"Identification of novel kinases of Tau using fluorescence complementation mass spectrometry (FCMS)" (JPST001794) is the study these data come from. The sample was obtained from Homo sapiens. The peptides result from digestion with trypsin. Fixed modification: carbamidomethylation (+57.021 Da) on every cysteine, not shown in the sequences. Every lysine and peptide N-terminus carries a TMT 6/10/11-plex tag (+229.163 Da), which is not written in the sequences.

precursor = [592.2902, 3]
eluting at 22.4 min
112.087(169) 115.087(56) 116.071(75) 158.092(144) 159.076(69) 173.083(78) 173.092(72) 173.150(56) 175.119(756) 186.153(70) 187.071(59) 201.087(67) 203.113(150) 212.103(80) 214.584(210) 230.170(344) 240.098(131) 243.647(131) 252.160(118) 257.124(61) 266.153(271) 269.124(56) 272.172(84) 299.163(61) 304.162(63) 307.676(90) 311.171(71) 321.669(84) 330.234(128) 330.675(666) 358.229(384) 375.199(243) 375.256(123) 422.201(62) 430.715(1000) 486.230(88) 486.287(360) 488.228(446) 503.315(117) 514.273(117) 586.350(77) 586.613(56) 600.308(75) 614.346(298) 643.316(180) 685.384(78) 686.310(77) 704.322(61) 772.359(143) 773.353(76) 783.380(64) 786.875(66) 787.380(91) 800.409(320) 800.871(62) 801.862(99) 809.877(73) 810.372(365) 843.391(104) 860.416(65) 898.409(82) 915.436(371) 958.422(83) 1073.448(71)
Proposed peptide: QQQADDAEERAER
Posterior probability: 0.99
PTMs: only the fixed ones
Chemical formula: C67[13C]4H116N23[15N]O29
Precursor mass error: +2.4 ppm
Explained intensity: 74%
Bond coverage: 11 of 12
Observed mass: 1773.849 Da
Ion assignments:
| m/z | ion |
|---|---|
| 175.12 | y1 +R |
| 304.16 | y2 +E |
| 375.20 | y3 +A |
| 266.15 | y4 2+ +R |
| 330.68 | y5 2+ +E |
| 860.42 | y7 +AE |
| 430.72 | y7 2+ |
| 488.23 | y8 2+ +D |
| 358.23 | b1 +Q |
| 486.29 | b2 +Q |
| 614.35 | b3 +Q |
| 685.38 | b4 +A |
| 800.41 | b5 +D |
| 915.44 | b6 +D |
| 800.87 | b12 2+ |
| 158.09 | y1-NH3 |
| 514.27 | y4-NH3 |
| 643.32 | y5-NH3 |
| 321.67 | y5-H2O 2+ |
| 772.36 | y6-NH3 |
| 843.39 | y7-NH3 |
| 422.20 | y7-NH3 2+ |
| 958.42 | y8-NH3 |
| 1073.45 | y9-NH3 |
| 783.38 | b5-NH3 |
| 898.41 | b6-NH3 |
| 330.23 | a1 |
| 586.35 | a3 |
| 586.61 | precursor-NH3 3+ |
| 159.08 | internal AD-CO |
| 173.09 | internal AE-CO |
| 187.07 | internal AD |
| 201.09 | internal AE |
| 257.12 | internal QQ |
| 486.23 | internal AEER |
| 112.09 | immonium R-NH3 |
| 230.17 | cleaved tag |